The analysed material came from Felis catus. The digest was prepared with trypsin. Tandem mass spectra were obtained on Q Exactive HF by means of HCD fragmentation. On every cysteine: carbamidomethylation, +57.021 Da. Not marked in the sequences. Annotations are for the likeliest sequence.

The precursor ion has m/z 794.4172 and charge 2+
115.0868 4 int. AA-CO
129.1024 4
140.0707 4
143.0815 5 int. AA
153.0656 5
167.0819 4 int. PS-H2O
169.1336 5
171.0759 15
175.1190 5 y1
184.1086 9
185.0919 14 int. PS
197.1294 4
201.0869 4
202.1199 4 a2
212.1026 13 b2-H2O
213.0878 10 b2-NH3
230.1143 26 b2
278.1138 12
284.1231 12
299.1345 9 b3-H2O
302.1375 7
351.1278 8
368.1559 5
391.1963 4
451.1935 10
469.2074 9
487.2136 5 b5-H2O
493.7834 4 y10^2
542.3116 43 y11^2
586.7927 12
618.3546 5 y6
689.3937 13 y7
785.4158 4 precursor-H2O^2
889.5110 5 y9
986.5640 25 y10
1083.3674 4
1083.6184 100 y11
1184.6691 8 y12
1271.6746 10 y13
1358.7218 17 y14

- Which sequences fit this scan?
  QTSSTPPSLALTAASR 0.99

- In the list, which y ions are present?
  y1, y6, y7, y9, y10, y11, y12, y13 and y14.

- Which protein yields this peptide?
  FHA domain-containing protein (CEP170, A0ABI7WYP7), residues 915 to 930.

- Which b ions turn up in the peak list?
  b2.